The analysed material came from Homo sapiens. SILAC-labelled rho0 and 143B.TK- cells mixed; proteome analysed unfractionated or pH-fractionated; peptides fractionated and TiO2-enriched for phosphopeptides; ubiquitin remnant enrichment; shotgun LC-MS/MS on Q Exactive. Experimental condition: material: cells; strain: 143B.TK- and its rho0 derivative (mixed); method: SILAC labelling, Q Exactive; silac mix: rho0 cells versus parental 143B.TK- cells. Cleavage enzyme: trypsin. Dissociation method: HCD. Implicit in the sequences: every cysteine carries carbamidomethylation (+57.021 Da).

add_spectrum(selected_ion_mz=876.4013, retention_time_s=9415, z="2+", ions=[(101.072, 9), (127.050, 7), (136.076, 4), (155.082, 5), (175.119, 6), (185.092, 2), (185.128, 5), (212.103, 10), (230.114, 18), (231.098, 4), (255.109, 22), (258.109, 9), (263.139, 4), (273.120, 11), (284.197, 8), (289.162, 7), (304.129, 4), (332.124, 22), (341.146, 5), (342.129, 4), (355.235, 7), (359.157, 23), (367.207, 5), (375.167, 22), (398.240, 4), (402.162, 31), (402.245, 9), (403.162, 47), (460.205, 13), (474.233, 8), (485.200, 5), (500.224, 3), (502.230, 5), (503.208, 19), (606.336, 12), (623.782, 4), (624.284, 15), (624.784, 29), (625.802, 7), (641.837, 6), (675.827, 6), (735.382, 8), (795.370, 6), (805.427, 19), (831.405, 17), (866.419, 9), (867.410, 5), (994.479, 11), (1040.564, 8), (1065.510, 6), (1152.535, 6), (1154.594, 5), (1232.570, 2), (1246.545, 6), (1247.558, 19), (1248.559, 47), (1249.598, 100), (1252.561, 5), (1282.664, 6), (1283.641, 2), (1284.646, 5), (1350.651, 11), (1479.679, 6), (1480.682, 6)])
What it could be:
- (+43.01)-TQETPSAQMEGFLNR - 0.99
PTMs: carbamylation on the N-terminus
Elemental formula: C72H114N22O27S
Theoretical neutral mass: 1750.7944 Da
Precursor error: -3.7 ppm
Cleavages seen: 12 of 14
Protein: Spectrin beta chain, non-erythrocytic 1 (SPTBN1, Q01082)
Taxon: Homo sapiens
Assignments: 101.072 [immonium Q]; 175.119 [y1]; 255.109 [b2-H2O]; 273.120 [b2]; 289.162 [y2]; 341.146 [QET-H2O internal]; 359.157 [QET internal]; 402.162 [b3]; 402.245 [y3]; 485.200 [b4-H2O]; 503.208 [b4]; 606.336 [y5]; 675.827 [y12++]; 735.382 [y6]; 795.370 [y14-H2O++]; 866.419 [y7]; 994.479 [y8]; 1065.510 [y9]; 1152.535 [y10]; 1232.570 [y11-NH3]; 1249.598 [y11]; 1350.651 [y12]; 1479.679 [y13]; 1480.682 [y13 isotope]